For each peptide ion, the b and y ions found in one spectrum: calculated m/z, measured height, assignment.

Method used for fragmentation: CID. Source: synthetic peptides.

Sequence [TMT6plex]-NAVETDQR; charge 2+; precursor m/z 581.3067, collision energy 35
175.119 20 y1
303.178 769 y2
344.213 30 b1
415.250 30 b2
514.319 60 b3
519.252 80 y4
643.361 110 b4
648.295 10 y5
744.409 40 b5
747.363 20 y6
818.400 20 y7
859.436 999 b6
987.494 30 b7

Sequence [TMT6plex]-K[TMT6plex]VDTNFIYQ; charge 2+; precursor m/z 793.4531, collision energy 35
310.140 60 y2
508.811 150 b5++
570.292 20 y4
582.345 430 b6++
587.428 50 b1
638.887 999 b7++
684.335 40 y5
686.497 40 b2
720.419 819 b8++
801.523 100 b3
902.571 10 b4
999.478 30 y8
1016.614 40 b5
1163.682 70 b6
1276.767 170 b7
1439.830 30 b8

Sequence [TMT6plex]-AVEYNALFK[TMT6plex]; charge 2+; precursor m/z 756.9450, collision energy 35
301.207 490 b1
376.276 559 y1
400.276 450 b2
523.344 829 y2
529.318 939 b3
636.428 539 y3
692.382 430 b4
707.465 490 y4
806.425 579 b5
821.508 589 y5
877.462 709 b6
984.572 999 y6
990.546 799 b7
1113.614 829 y7
1137.614 490 b8
1212.683 589 y8

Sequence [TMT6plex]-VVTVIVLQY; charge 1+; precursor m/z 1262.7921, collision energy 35
428.307 60 b2
529.355 130 b3
628.423 330 b4
741.507 639 b5
840.576 999 b6
953.660 829 b7
1081.718 729 b8

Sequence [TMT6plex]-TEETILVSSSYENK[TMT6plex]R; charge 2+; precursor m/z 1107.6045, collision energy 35
460.260 125 b2
532.377 42 y2
589.303 250 b3
646.420 375 y3
690.351 416 b4
706.391 42 y10++
775.462 208 y4
803.435 666 b5
813.457 125 y12++
877.978 83 y13++
916.519 916 b6
938.526 166 y5
942.499 166 y14++
1015.587 749 b7
1020.549 291 b14++
1025.558 291 y6
1112.590 166 y7
1199.622 999 y8
1298.690 541 y9
1411.774 749 y10
1524.858 291 y11
1568.789 250 b12
1625.906 291 y12
1682.832 42 b13
1754.949 166 y13
1883.991 125 y14

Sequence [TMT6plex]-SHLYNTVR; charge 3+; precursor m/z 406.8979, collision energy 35
137.597 10 y2++
175.119 60 y1
227.634 140 b2++
274.187 30 y2
284.176 310 b3++
317.202 40 b1
326.674 40 y5++
365.708 190 b4++
375.235 160 y3
383.216 180 y6++
422.729 80 b5++
451.746 20 y7++
454.261 999 b2
473.253 80 b6++
489.278 819 y4
522.787 10 b7++
567.345 320 b3
652.341 569 y5
730.409 10 b4
765.425 50 y6

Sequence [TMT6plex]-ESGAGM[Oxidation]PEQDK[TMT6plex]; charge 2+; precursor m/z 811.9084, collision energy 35
359.213 162 b1
376.276 999 y1
423.232 25 y5++
446.245 112 b2
491.303 112 y2
503.266 87 b3
560.779 25 y8++
574.303 150 b4
589.290 37 y9++
619.361 237 y3
631.325 162 b5
632.806 75 y10++
748.404 175 y4
778.360 487 b6
845.457 724 y5
875.413 12 b7
992.492 50 y6
1004.456 137 b8
1049.513 87 y7
1120.551 25 y8
1132.514 62 b9
1177.572 75 y9
1247.541 699 b10
1264.604 125 y10

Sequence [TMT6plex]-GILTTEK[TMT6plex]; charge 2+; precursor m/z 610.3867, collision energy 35
287.192 360 b1
376.276 619 y1
400.276 819 b2
505.318 290 y2
513.360 589 b3
606.366 10 y3
614.407 110 b4
707.414 889 y4
715.455 140 b5
820.498 999 y5
844.498 430 b6
933.582 160 y6

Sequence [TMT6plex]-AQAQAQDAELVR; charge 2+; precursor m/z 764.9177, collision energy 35
274.187 20 y2
301.207 110 b1
387.271 150 y3
429.266 200 b2
500.303 130 b3
515.270 10 y9++
516.314 30 y4
587.351 999 y5
628.362 270 b4
699.399 150 b5
702.378 60 y6
827.457 130 b6
830.437 60 y7
901.474 150 y8
942.484 859 b7
1013.521 80 b8
1029.532 100 y9
1100.569 190 y10
1142.564 220 b9
1228.628 140 y11
1255.648 90 b10
1354.716 130 b11

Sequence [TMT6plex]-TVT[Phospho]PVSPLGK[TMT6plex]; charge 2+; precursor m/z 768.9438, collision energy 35
331.218 40 b1
376.276 70 y1
430.286 30 b2
433.297 30 y2
546.381 20 y3
603.838 20 y9++
611.300 40 b3
643.434 170 y4
708.353 20 b4
730.466 170 y5
807.422 50 b5
894.453 10 b6
926.587 999 y7
991.506 10 b7
1161.612 20 b9
1206.670 10 y9

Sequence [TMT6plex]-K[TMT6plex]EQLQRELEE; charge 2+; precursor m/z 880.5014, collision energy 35
543.340 50 b5++
587.428 110 b1
621.390 160 b6++
675.331 50 y5
685.911 300 b7++
716.471 150 b2
742.453 190 b8++
803.389 110 y6
806.975 999 b9++
844.529 60 b3
916.473 30 y7
957.613 50 b4
1044.532 130 y8
1085.672 60 b5
1173.575 100 y9

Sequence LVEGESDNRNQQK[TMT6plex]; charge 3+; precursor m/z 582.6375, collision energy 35
213.160 70 b2
342.202 30 b3
373.722 10 y4++
376.276 50 y1
451.772 20 y5++
500.738 90 b9++
504.334 60 y2
508.794 70 y6++
528.266 40 b5
557.760 30 b10++
566.307 80 y7++
609.823 210 y8++
615.298 20 b6
621.789 40 b11++
674.344 60 y9++
685.818 40 b12++
702.855 360 y10++
730.325 20 b7
767.376 999 y11++
816.911 30 y12++

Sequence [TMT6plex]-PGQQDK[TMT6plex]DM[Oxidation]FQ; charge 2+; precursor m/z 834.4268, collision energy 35
384.244 10 b2
512.303 40 b3
556.827 60 b6++
578.779 20 y7++
614.340 999 b7++
640.362 30 b4
687.858 80 b8++
755.389 420 b5
761.392 350 b9++
913.465 180 y5
1028.492 20 y6
1112.646 20 b6
1156.551 10 y7
1227.673 40 b7
1374.709 40 b8